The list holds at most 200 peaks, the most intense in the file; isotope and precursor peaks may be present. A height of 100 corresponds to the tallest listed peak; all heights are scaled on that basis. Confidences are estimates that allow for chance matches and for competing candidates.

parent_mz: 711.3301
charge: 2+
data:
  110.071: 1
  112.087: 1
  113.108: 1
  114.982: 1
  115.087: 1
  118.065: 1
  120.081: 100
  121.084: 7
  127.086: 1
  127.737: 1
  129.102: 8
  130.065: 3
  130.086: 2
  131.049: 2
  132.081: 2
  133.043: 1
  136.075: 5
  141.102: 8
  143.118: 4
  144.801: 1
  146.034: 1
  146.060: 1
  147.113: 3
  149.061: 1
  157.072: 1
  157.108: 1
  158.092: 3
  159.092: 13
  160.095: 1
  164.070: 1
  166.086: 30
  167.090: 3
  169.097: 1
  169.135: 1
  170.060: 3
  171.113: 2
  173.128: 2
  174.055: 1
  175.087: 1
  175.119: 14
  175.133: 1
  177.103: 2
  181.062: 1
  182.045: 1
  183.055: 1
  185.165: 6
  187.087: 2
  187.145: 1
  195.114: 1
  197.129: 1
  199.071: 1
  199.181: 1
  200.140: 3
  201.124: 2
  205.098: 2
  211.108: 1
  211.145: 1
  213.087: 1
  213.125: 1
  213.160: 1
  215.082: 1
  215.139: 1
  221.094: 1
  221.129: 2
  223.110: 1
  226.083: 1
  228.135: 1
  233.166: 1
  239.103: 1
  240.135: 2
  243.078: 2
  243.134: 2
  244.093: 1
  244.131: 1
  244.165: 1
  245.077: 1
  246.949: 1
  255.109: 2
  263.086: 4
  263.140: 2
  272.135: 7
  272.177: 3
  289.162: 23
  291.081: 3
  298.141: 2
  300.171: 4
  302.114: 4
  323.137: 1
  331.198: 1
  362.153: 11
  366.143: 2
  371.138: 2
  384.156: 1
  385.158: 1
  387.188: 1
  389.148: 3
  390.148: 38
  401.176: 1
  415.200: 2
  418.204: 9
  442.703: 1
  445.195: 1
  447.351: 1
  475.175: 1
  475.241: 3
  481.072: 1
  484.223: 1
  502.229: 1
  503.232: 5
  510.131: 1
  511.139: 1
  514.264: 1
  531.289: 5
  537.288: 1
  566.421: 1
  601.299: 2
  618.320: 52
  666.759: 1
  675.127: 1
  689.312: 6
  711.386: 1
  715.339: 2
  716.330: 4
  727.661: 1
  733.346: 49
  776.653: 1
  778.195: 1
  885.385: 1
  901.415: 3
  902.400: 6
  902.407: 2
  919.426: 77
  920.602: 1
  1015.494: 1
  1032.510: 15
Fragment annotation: 112.087 [imm(R-NH3)] | 120.081 [imm(F)] | 121.084 [imm(F) 13C] | 157.108 [y1-H2O] | 158.092 [y1-NH3] | 159.092 [imm(W)] | 160.095 [imm(W) 13C] | 173.128 [int SI-CO] | 175.119 [y1] | 185.165 [int VI-CO] | 201.124 [int SI] | 213.160 [int VI] | 215.139 [int IE-CO] | 226.083 [int EN-H2O] | 243.134 [int IE] | 244.093 [int EN] | 263.086 [a2] | 272.135 [y2-NH3] | 272.177 [int IW-CO] | 289.162 [y2] | 291.081 [b2] | 300.171 [int IW] | 302.114 [int WD] | 362.153 [a3] | 371.138 [int WDS-H2O] | 389.148 [int WDS] | 390.148 [b3] | 401.176 [y3-NH3] | 415.200 [int IWD] | 418.204 [y3] | 445.195 [int DSIE] | 475.241 [a4] | 502.229 [int IWDS] | 503.232 [b4] | 514.264 [y4-NH3] | 531.289 [y4] | 601.299 [y5-NH3] | 618.320 [y5] | 689.312 [b5] | 715.339 [y6-H2O] | 733.346 [y6] | 901.415 [y7-H2O] | 902.400 [y7-NH3] | 919.426 [y7] | 1032.510 [y8]
Leading candidate: C[Pyro-carbamidomethyl]FVIWDSIENR (likely)

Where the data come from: Organisms in this study: Spodoptera frugiperda and Trichoplusia ni. The sample: strain: Sf21; material: cells; extract: tryptic peptides, high pH reversed-phase prefractionated; method: MaxQuant Andromeda peak list, HCD FTMS. Proteolysis: trypsin. Peaks come from MaxQuant's processed lists, in which most multiply charged fragments are given as 1+.